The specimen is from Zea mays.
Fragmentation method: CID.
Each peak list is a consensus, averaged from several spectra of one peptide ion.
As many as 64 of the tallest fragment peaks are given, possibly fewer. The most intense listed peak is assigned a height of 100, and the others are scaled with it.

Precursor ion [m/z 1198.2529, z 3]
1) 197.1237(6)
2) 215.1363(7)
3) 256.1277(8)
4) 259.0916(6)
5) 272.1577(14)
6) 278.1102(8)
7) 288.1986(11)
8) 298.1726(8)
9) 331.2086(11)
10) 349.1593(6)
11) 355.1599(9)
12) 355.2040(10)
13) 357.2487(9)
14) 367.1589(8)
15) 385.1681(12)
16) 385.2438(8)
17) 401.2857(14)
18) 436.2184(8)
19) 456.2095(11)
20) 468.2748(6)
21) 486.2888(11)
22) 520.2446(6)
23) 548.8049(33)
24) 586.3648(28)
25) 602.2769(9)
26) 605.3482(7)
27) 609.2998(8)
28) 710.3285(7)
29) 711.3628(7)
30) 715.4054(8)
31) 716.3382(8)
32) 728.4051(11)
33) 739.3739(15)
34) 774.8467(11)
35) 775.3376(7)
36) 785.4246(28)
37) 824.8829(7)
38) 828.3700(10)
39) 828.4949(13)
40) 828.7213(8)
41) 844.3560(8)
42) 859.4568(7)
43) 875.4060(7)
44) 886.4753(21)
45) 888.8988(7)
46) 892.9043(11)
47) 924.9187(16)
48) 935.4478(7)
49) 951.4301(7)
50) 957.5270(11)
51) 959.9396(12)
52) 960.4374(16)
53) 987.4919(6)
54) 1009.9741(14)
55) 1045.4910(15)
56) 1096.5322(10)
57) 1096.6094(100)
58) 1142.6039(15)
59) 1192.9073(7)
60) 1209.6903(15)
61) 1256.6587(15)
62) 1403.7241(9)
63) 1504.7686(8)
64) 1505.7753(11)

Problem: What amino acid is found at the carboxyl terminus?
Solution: Arginine, R.

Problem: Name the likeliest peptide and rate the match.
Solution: {"SKGYGFVTFSSEEEVEAAVATFNNAELEGQLIR": "firm, 99%"}

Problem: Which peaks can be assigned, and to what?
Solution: [(256.1277, "b(3)-NH3"), (272.1577, "internal VAT"), (278.1102, "internal GYG"), (288.1986, "y(2)"), (401.2857, "y(3)"), (436.2184, "b(4)"), (586.3648, "y(5)"), (710.3285, "b(13)++"), (715.4054, "y(6)"), (739.3739, "b(7)"), (774.8467, "b(14)++"), (775.3376, "b(14)++ iso1"), (828.4949, "y(7)"), (888.8988, "b(16)++"), (951.4301, "b(18)-NH3++"), (957.5270, "y(8)"), (959.9396, "b(18)++"), (960.4374, "b(18)++ iso1"), (987.4919, "b(9)"), (1142.6039, "y(10)"), (1256.6587, "y(11)"), (1403.7241, "y(12)"), (1504.7686, "y(13)"), (1505.7753, "y(13) iso1")]

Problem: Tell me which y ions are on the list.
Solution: y2, y3, y5, y6, y7, y8, y10, y11, y12 and y13.